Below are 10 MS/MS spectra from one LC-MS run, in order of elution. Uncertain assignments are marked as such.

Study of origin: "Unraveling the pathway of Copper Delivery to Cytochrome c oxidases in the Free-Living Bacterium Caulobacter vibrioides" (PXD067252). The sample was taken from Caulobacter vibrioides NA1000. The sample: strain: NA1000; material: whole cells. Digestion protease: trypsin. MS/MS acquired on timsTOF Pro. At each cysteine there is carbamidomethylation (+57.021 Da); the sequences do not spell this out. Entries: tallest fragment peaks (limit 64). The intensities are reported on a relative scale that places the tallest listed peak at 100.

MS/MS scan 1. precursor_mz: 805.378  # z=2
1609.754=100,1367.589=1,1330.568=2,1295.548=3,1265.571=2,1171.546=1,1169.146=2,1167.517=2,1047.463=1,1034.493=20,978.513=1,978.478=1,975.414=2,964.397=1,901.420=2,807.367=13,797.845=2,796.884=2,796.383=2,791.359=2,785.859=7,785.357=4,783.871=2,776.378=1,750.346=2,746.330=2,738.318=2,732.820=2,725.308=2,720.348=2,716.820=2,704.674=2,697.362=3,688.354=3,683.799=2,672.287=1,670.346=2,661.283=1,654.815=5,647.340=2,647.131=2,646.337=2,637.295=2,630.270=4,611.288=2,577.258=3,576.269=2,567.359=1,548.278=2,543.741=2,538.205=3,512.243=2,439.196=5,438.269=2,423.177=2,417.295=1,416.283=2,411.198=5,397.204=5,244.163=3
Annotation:
244.16	y2
411.20	a4
439.20	b4
646.34	y6
654.82	y12++
683.80	b13++
796.38	precursor-H2O++
796.88	precursor-H2O++ iso1
964.40	b9
1034.49	y10
1047.46	b10-H2O
1171.55	y11
1295.55	b12
Proposed peptide: ATEHHGTTETTEAPK
Probability: 0.90
Monoisotopic mass: 1608.7380 Da | Bonds covered: 6 of 14 | From protein: ATP synthase subunit b (atpF, A0A0H3C3F7) | Protein's organism: Caulobacter vibrioides | Precursor neutral mass: 1608.741 Da

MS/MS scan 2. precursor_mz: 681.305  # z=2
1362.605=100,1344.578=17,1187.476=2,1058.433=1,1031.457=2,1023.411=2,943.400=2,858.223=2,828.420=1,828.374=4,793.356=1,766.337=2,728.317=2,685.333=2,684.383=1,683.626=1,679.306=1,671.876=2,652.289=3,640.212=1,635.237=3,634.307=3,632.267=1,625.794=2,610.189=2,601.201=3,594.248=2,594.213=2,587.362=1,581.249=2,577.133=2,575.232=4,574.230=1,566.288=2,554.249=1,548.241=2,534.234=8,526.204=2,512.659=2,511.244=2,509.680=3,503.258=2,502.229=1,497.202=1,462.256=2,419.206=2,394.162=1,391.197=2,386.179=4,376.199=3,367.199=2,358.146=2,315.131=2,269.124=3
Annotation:
386.18	y7++
419.21	b3
503.26	y5
534.23	b4
574.23	b5-NH3
594.25	b11++
634.31	y6
728.32	b6
828.37	y8
943.40	y9
1058.43	b10
1187.48	b11
Proposed peptide: FRDDGHMAGAER
Probability: 0.90
Monoisotopic mass: 1360.5942 Da | Bonds covered: 7 of 11 | From protein: Methyl-accepting chemotaxis protein (CCNA_02402, A0A0H3CAJ9) | Protein's organism: Caulobacter vibrioides | Precursor neutral mass: 1360.595 Da

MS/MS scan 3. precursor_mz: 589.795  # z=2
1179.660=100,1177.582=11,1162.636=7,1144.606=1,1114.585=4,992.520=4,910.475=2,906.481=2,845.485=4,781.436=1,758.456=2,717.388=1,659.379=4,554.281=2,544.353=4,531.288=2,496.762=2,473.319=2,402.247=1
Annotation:
473.32	y4
496.76	y9++
544.35	y5
554.28	y10++
659.38	y6
758.46	y7
845.49	y8
992.52	y9
Proposed peptide: ADM[+15.9949]SVDAGLRK
Probability: 0.90
Monoisotopic mass: 1177.5761 Da | Bonds covered: 7 of 10 | From protein: Uncharacterized protein CC_3663 (CC_3663, Q9A2A3) | Protein's organism: Caulobacter vibrioides | Precursor neutral mass: 1177.575 Da
Likely also present: LREHLEQVR [z=2] - y3 402.25, y4 531.29, y6 781.44, b7 906.48, y7 910.48

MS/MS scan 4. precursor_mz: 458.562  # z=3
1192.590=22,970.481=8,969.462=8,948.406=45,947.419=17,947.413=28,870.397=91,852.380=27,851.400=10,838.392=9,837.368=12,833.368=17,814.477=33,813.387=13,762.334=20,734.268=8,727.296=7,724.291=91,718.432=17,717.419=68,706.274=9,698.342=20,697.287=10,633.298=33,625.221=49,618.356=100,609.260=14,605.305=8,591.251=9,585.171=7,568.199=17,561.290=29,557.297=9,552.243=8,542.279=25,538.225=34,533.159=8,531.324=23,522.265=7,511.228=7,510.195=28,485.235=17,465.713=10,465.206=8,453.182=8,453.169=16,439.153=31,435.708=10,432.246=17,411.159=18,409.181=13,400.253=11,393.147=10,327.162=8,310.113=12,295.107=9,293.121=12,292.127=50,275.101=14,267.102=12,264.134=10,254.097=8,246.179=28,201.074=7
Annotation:
246.18	y2
264.13	a2
275.10	b2-NH3
292.13	b2
310.11	internal-GDH
409.18	internal-VGDH
432.25	y4
435.71	y8++
439.15	internal-GDHE
453.17	internal-DHEA
485.24	y9++
561.29	y5
698.34	y6
813.39	b7
852.38	y8-H2O
870.40	y8
969.46	y9
1192.59	y11-H2O
Proposed peptide: YQIVGDHEADVK
Probability: 0.99
Monoisotopic mass: 1372.6623 Da | Bonds covered: 7 of 11 | From protein: Transcription elongation factor GreA (greA, B8H1V7) | Protein's organism: Caulobacter vibrioides | Precursor neutral mass: 1372.664 Da
Likely also present: TPVSVSAVR [z=2] - y5 531.32, y6 618.36, y7 717.42, y8 814.48

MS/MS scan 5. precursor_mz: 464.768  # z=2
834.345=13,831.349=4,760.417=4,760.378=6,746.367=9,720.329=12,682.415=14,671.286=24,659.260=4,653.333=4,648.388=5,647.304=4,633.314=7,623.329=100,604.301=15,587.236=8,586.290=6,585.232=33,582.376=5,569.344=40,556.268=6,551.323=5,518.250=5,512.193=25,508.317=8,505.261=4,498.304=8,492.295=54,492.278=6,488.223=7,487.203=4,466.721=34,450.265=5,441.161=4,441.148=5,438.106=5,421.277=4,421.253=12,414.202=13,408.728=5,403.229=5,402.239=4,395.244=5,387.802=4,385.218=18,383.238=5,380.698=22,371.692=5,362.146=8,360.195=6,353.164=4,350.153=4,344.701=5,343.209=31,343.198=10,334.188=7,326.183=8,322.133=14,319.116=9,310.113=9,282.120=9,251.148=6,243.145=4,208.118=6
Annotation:
360.20	b3
385.22	y3
498.30	y4
551.32	y5-H2O
569.34	y5
682.42	y6
Proposed peptide: VM[+15.9949]LALTHK
Probability: 0.90
Monoisotopic mass: 927.5212 Da | Bonds covered: 4 of 7 | From protein: Adenylosuccinate lyase (CCNA_02572, A0A0H3CCG5) | Protein's organism: Caulobacter vibrioides | Precursor neutral mass: 927.521 Da

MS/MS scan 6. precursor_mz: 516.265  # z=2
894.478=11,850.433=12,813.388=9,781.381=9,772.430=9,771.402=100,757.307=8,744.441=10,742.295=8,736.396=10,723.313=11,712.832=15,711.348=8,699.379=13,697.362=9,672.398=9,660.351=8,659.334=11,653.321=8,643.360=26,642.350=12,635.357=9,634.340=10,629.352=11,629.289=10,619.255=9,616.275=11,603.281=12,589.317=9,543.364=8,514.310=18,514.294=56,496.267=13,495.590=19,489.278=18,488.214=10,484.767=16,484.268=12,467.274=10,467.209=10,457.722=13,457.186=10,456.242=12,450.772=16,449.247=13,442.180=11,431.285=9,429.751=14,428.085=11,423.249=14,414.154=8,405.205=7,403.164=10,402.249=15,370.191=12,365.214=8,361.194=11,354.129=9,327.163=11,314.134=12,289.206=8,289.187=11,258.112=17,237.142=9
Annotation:
514.29	y4
642.35	y5
771.40	y6
Proposed peptide: M[+15.9949]IEQPELR
Probability: 0.90
Monoisotopic mass: 1030.5117 Da | Bonds covered: 3 of 7 | From protein: Serine palmitoyltransferase (spt, A0A0H3C7E9) | Protein's organism: Caulobacter vibrioides | Precursor neutral mass: 1030.515 Da

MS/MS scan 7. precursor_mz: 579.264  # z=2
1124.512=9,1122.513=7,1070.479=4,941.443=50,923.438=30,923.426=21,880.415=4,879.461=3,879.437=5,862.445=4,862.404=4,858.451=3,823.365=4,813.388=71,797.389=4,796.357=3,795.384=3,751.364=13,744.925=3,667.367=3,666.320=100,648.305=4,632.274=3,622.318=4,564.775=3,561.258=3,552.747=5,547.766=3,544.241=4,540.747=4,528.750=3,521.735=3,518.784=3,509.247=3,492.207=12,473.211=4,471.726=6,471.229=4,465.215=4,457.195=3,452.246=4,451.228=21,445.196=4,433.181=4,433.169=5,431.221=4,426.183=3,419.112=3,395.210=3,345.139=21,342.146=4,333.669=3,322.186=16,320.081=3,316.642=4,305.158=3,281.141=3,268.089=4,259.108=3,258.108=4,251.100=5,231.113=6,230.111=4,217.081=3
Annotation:
217.08	b2
230.11	internal-EQ-CO
258.11	internal-EQ
281.14	y4-H2O++
305.16	y2-NH3
322.19	y2
345.14	b3
451.23	y3
471.23	y7++
492.21	b4
648.31	y5-H2O
666.32	y5
795.38	y6-H2O
796.36	y6-NH3
813.39	y6
923.44	y7-H2O
941.44	y7
1070.48	y8
Proposed peptide: SEQFSQEFR
Probability: 0.99
Monoisotopic mass: 1156.5149 Da | Bonds covered: 6 of 8 | From protein: TonB-dependent receptor (CCNA_03263, A0A0H3CCQ2) | Protein's organism: Caulobacter vibrioides | Precursor neutral mass: 1156.513 Da

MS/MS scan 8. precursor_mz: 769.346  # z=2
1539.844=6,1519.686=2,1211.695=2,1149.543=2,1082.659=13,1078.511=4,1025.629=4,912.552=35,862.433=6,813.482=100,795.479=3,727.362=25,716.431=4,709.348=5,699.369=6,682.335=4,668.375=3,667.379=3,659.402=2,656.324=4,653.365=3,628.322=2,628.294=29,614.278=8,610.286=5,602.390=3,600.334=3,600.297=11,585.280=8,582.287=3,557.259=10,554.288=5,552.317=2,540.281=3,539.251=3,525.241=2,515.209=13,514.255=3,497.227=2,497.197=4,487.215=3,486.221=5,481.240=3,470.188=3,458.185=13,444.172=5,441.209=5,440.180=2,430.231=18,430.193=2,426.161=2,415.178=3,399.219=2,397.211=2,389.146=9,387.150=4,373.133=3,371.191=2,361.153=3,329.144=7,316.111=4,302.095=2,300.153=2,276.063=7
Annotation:
276.06	b2
361.15	a3
389.15	b3
430.23	y4
600.33	y6
862.43	y8
1078.51	y10
1149.54	y11
Proposed peptide: CDIASEFDGIPDAK
Probability: 0.90
Monoisotopic mass: 1536.6766 Da | Bonds covered: 6 of 13 | From protein: Glycosyltransferase family 1 protein (CCNA_03922, A0A0H3J1H3) | Protein's organism: Caulobacter vibrioides | Precursor neutral mass: 1536.677 Da

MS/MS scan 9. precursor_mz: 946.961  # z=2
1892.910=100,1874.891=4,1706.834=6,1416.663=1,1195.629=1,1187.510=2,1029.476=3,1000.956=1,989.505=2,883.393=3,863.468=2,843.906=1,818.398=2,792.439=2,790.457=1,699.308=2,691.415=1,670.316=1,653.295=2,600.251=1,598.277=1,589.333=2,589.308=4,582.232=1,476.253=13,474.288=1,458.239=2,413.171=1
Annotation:
458.24	y4-H2O
476.25	y4
589.31	y11-H2O++
589.33	y5
1187.51	b11-H2O
1706.83	y16
1892.91	precursor
Proposed peptide: WPEGEVADSSFVIPTMK
Probability: 0.60
Precursor neutral mass: 1891.907 Da

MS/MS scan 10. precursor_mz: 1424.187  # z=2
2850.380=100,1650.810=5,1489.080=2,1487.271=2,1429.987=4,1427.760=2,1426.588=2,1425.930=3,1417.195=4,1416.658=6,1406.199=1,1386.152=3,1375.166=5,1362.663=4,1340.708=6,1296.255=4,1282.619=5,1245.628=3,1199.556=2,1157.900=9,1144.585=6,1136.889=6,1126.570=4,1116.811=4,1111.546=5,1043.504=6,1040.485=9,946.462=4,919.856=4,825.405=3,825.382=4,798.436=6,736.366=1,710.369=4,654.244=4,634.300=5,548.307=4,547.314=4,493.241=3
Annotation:
547.31	y5
710.37	y6
825.41	y7
1040.49	y9
1043.50	b10
1111.55	y10
1126.57	b11-H2O
1144.59	b11
1245.63	b12
Proposed peptide: VWDINGGSLTTTAGLYSASQDYATDLK
Probability: 0.90
Monoisotopic mass: 2846.3610 Da | Bonds covered: 8 of 26 | From protein: TonB-dependent receptor (CCNA_03249, A0A0H3CBW4) | Protein's organism: Caulobacter vibrioides | Precursor neutral mass: 2846.359 Da